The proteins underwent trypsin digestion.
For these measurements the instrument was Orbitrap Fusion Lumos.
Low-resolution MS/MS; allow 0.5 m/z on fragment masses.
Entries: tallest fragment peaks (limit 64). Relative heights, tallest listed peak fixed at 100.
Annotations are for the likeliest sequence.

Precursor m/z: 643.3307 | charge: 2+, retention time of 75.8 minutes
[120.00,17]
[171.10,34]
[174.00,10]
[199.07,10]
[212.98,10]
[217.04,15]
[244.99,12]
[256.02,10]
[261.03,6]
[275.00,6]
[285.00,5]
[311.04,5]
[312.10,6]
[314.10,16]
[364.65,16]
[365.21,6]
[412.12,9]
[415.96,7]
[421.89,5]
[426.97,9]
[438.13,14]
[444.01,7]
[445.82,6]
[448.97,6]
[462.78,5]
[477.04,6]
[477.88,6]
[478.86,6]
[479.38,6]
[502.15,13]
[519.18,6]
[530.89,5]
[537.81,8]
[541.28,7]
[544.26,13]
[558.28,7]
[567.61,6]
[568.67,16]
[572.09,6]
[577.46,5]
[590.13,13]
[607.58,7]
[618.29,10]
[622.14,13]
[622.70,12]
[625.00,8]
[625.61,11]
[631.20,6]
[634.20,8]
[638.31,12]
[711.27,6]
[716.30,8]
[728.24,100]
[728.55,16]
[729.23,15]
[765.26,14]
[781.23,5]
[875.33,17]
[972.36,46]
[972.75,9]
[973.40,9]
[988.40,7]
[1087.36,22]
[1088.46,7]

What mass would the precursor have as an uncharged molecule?
Subtract 1.00728 from the m/z and multiply the result by 2: 1284.647 Da.

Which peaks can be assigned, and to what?
120.00 → imm(F)
171.10 → a2
199.07 → b2
285.00 → y2-18
314.10 → b3
364.65 → y6^2
438.13 → y7^2
502.15 → y4
544.26 → y9^2
558.28 → b5
631.20 → y5
634.20 → precursor-18^2
711.27 → y6-17
728.24 → y6
875.33 → y7
972.36 → y8
1087.36 → y9
1088.46 → y9 iso1

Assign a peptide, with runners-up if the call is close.
  VVDPFPEAQQR [0.99]

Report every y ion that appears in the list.
y4, y5, y6, y7, y8 and y9.

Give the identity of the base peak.
m/z 728.24 is assigned as y6, that is, the last 6 residues (PEAQQR), charge 1+.